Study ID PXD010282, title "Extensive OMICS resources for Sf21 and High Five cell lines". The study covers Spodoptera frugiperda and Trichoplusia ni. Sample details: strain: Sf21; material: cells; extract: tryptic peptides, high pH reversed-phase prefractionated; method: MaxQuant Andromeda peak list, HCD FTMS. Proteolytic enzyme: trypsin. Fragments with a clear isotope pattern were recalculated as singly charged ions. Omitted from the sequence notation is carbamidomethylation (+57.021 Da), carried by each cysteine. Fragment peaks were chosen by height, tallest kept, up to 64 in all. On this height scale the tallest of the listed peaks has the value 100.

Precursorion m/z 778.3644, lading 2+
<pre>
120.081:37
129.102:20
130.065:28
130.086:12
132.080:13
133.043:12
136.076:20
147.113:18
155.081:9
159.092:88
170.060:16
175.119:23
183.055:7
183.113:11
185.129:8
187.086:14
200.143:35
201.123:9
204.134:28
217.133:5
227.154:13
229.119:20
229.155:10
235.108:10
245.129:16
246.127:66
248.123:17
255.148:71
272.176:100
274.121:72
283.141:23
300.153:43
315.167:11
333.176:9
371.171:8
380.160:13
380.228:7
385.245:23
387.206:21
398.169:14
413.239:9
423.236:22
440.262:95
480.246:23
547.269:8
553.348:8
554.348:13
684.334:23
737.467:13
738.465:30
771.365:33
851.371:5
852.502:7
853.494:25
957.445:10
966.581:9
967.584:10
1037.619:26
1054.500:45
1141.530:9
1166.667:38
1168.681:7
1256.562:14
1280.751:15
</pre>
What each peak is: 147.113 -> y1 +K | 204.134 -> y2 +G | 333.176 -> y3 +E | 480.246 -> y4 +F | 684.334 -> y6 +GF | 771.365 -> y7 +S | 957.445 -> y8 +W | 1054.500 -> y9 +P | 1141.530 -> y10 +S | 1256.562 -> y11 +D | 129.102 -> y1-H2O | 130.086 -> y1-NH3 | 315.167 -> y3-H2O | 272.176 -> a2 | 387.206 -> a3 | 371.171 -> int SPW | 120.081 -> immonium F | 159.092 -> immonium W
Hits:
#1 WLDSPWSGFFEGK [99%]
Modified residues: none
Molecular formula: C76H98N16O20
Intensity explained: 34%
Order not shown by the fragments: W1-L2, G8-F9